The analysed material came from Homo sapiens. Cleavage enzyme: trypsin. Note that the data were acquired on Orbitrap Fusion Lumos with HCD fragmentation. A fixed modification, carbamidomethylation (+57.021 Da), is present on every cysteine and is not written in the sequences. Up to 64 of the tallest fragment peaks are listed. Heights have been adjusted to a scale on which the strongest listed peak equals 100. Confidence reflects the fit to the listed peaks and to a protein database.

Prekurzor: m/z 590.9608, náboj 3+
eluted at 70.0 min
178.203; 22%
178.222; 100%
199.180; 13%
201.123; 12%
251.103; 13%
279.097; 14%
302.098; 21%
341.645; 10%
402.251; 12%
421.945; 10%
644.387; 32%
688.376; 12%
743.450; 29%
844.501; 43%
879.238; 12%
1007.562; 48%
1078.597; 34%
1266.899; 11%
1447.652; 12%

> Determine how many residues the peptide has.
14 amino acid residues.

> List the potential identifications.
YDGEDLAYTVK(+114.04)NLR (confidence 0.99)

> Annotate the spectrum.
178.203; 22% n/a
178.222; 100% n/a
199.180; 13% n/a
201.123; 12% int(TV)
251.103; 13% a2
279.097; 14% b2
302.098; 21% int(DGE)
341.645; 10% n/a
402.251; 12% y3
421.945; 10% n/a
644.387; 32% y4
688.376; 12% n/a
743.450; 29% y5
844.501; 43% y6
879.238; 12% n/a
1007.562; 48% y7
1078.597; 34% y8
1266.899; 11% n/a
1447.652; 12% n/a

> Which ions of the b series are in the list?
b2.

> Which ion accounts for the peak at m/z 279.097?
The ion b2 accounts for m/z 279.097: the first 2 residues (YD), charge 1+.